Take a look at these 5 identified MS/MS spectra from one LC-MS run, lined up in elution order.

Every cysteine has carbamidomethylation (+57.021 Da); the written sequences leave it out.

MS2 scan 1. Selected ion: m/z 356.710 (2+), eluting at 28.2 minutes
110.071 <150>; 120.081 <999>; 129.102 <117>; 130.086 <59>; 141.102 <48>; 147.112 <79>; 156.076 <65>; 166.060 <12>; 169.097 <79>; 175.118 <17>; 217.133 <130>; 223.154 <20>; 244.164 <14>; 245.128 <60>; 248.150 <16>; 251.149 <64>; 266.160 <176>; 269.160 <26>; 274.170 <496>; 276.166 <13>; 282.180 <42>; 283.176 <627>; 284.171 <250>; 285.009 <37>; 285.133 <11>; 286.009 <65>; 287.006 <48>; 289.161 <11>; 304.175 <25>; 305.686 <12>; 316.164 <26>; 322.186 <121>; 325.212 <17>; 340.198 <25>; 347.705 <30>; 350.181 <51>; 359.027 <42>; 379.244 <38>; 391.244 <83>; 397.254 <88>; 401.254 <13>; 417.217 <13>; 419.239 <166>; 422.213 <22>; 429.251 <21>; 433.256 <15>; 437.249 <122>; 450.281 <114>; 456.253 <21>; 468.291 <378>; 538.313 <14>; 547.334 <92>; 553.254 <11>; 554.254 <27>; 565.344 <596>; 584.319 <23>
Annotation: Imm-H 110.071, Imm-F 120.081, y1-H2O+ 129.102, y1-NH3+ 130.086, int PA-CO 141.102, y1+ 147.112, int PA 169.097, a2+ 217.133, int IH-CO 223.154, b2+ 245.128, int IH 251.149, y2-H2O+ 266.160, int PAI 282.180, y5++ 283.176, y2+ 284.171, b3+ 316.164, int AIH 322.186, parent-H2O++ 347.705, y3-H2O+ 379.244, y3+ 397.254, a4+ 401.254, int PAIH 419.239, b4+ 429.251, y4-H2O+ 450.281, y4+ 468.291, y5+ 565.344
Sequence: FPAIHK
Estimated confidence: 98%
Calculated mass: 711.4068 Da
Protein: Endoplasmic reticulum lectin 1 (ERLEC1, Q96DZ1)
Organism: Homo sapiens
Order not fixed by the main ion series: none

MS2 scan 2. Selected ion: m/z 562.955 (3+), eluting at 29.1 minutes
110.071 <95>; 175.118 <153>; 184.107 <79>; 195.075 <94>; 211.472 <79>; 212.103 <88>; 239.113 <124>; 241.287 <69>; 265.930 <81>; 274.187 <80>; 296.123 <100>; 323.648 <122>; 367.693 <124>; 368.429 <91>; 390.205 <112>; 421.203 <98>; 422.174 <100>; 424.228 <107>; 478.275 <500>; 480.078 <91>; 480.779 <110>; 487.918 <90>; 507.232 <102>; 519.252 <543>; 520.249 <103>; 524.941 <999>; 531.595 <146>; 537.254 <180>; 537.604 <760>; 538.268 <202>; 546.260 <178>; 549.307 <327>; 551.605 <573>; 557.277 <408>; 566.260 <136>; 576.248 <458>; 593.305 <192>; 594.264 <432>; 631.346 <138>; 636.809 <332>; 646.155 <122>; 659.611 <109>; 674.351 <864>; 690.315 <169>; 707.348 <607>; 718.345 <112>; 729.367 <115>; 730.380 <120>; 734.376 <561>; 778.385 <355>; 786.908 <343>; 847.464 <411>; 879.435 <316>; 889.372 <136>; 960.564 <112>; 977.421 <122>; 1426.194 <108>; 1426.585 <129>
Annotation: Imm-H 110.071, y1+ 175.118, a2+ 184.107, b2-NH3+ 195.075, b2+ 212.103, y6++ 367.693, y3+ 390.205, y7++ 424.228, y8++ 480.779, y4+ 519.252, y13+++ 524.941, y9++ 549.307, parent-NH3+++ 557.277, y11++ 674.351, y12-H2O++ 729.367, y6+ 734.376, y13-NH3++ 778.385, y13++ 786.908, y7+ 847.464
Sequence: NPQSYHLLSKEQSR
Estimated confidence: 99%
Calculated mass: 1685.8485 Da
Protein: Protein ABHD18 (ABHD18, Q0P651)
Organism: Homo sapiens
Order not fixed by the main ion series: S4-Y5, S9-K10, Q12-S13

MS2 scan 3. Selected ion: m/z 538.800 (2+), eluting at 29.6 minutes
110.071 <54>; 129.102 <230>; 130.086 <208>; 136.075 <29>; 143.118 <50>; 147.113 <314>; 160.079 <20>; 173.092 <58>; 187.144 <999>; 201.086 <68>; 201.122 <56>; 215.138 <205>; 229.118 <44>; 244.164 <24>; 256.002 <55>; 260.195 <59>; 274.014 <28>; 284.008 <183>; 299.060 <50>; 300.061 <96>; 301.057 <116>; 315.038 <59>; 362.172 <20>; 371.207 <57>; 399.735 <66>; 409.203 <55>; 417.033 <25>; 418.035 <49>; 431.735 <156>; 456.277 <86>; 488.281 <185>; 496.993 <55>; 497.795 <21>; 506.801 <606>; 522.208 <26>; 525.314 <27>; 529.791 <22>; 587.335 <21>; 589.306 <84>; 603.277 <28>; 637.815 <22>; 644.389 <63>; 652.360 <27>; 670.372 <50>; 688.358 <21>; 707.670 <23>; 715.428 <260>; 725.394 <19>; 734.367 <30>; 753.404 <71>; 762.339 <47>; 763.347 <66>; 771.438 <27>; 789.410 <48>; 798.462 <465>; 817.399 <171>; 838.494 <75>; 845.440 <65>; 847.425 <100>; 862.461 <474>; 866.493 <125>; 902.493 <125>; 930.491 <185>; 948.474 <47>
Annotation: y1-H2O+ 129.102, y1-NH3+ 130.086, y1+ 147.113, a2+ 187.144, b2+ 215.138, y2+ 260.195, b3+ 362.172, y7-CH4SO++ 399.735, b7++ 409.203, y7++ 431.735, y4+ 488.281, parent-CH4SO++ 506.801, b5-CH4SO+ 525.314, parent-H2O++ 529.791, b5+ 589.306, y5+ 644.389, y6+ 715.428, b7-CH4SO+ 753.404, a7+ 789.410, y7-CH4SO+ 798.462, b7+ 817.399, y7-NH3+ 845.440, y7+ 862.461, b8-CH4SO+ 866.493, a8+ 902.493, b8+ 930.491
Sequence: TLM[+15.9949]ARPMIK
Estimated confidence: 99%
Calculated mass: 1075.5882 Da
Protein: Protein ABHD18 (ABHD18, Q0P651)
Organism: Homo sapiens
Order not fixed by the main ion series: T1-L2, P6-M7

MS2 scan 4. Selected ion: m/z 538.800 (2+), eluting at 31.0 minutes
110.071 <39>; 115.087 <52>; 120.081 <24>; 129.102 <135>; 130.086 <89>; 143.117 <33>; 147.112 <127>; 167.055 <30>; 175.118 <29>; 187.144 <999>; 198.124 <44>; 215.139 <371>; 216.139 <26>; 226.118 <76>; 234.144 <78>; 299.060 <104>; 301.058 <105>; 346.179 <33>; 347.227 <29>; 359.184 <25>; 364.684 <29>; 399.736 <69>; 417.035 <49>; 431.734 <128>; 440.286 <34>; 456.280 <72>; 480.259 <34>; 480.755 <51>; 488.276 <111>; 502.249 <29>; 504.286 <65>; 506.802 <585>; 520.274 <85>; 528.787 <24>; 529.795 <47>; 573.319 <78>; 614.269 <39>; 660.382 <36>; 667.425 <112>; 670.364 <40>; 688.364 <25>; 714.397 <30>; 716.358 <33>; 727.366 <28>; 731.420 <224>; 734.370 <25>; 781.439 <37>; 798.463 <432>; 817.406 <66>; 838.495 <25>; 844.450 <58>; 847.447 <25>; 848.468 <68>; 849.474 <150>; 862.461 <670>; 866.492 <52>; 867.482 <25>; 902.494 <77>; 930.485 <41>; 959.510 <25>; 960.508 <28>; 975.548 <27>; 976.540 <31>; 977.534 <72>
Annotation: y1-H2O+ 129.102, y1-NH3+ 130.086, y1+ 147.112, a2+ 187.144, b2+ 215.139, b3+ 346.179, int MAR 359.184, y7-CH4SO++ 399.736, y7++ 431.734, y4-CH4SO+ 440.286, y8-CH4SO++ 456.280, y8++ 488.276, y4+ 504.286, parent-CH4SO++ 506.802, parent-H2O++ 529.795, b5+ 573.319, y5+ 660.382, y6-CH4SO+ 667.425, b6+ 670.364, y6-NH3+ 714.397, y6+ 731.420, y7-CH4SO+ 798.463, b7+ 817.406, y7+ 862.461, b8-CH4SO+ 866.492, a8+ 902.494, b8+ 930.485, y8+ 975.548
Sequence: TLMARPM[+15.9949]IK
Estimated confidence: 99%
Calculated mass: 1075.5882 Da
Protein: Protein ABHD18 (ABHD18, Q0P651)
Organism: Homo sapiens
Order not fixed by the main ion series: none

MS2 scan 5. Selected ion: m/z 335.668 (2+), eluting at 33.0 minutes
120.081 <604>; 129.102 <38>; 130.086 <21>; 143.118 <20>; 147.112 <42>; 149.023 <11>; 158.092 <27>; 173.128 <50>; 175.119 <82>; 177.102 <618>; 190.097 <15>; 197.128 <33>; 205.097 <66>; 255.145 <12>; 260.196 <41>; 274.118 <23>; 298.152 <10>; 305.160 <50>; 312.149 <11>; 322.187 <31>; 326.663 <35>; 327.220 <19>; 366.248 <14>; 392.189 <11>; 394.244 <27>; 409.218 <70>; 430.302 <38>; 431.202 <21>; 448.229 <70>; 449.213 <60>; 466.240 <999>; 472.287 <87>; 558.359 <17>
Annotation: Imm-F 120.081, y1-NH3+ 158.092, y1+ 175.119, a2+ 177.102, b2+ 205.097, y5-H2O++ 298.152, y2-NH3+ 305.160, y2+ 322.187, parent-H2O++ 326.663, y3-NH3+ 392.189, y3+ 409.218, y4-H2O+ 448.229, y4-NH3+ 449.213, y4+ 466.240
Sequence: GFGSFR
Estimated confidence: 95%
Calculated mass: 669.3235 Da
Protein: Transitional endoplasmic reticulum ATPase (VCP, P55072)
Organism: Homo sapiens
Order not fixed by the main ion series: G1-F2

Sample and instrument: Organism(s): Homo sapiens. The proteins had been digested by trypsin. Fragmentation used: HCD.